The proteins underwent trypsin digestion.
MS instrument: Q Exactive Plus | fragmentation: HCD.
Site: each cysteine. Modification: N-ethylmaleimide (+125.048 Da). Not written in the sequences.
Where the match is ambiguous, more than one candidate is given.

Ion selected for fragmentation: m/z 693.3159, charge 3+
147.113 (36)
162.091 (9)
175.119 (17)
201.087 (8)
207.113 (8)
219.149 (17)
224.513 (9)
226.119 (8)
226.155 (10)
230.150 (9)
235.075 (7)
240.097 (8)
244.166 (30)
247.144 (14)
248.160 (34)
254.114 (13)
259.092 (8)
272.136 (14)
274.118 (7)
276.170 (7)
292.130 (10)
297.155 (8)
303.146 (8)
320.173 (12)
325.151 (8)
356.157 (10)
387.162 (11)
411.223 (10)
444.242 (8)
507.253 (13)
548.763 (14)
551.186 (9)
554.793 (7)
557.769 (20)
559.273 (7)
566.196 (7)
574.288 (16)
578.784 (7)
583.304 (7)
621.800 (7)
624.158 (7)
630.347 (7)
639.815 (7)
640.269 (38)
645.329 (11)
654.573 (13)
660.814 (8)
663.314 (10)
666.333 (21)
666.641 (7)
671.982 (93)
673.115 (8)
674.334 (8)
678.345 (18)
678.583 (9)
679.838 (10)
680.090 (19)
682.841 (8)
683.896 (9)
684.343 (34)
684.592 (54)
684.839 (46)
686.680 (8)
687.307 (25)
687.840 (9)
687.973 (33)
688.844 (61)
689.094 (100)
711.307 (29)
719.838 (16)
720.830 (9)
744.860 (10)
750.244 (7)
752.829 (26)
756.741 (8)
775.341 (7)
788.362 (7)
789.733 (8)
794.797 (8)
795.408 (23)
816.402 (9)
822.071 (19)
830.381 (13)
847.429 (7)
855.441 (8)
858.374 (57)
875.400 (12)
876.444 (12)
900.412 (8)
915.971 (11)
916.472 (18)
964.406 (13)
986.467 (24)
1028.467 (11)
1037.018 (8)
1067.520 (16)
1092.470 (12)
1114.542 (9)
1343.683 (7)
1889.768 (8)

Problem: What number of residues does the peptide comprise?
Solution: A total of 16 residues.

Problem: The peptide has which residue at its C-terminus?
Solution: Lysine, written K.

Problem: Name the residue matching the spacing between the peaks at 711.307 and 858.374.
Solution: The distance between the peaks is 147.067, which fits the residue mass of phenylalanine (F), 147.068.

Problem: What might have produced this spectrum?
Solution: {"(pyro)-QREQDAFKQQM(ox)DYYTK": 0.99}

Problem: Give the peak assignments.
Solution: 147.113 = y1+; 230.150 = y2-H2O+; 248.160 = y2+; 356.157 = b6++; 411.223 = y3+; 548.763 = b9-H2O++; 557.769 = b9++; 574.288 = y4+; 621.800 = b10++; 640.269 = b5+; 671.982 = precursor-CH4SO+++; 687.307 = precursor-H2O+++; 687.840 = y11-CH4SO++; 711.307 = b6+; 719.838 = y11++; 752.829 = b12++; 830.381 = a7+; 858.374 = b7+; 900.412 = y7-CH4SO+; 964.406 = y7+; 986.467 = b8+; 1028.467 = y8-CH4SO+; 1092.470 = y8+

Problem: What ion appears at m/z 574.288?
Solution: Peak at m/z 574.288, assigned y4+: the last 4 residues (YYTK), charge 1+.

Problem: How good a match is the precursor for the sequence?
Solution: Computed m/z 693.3143, giving +2.3 ppm error.

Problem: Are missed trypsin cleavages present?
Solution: The count is 2, after R2 and K8.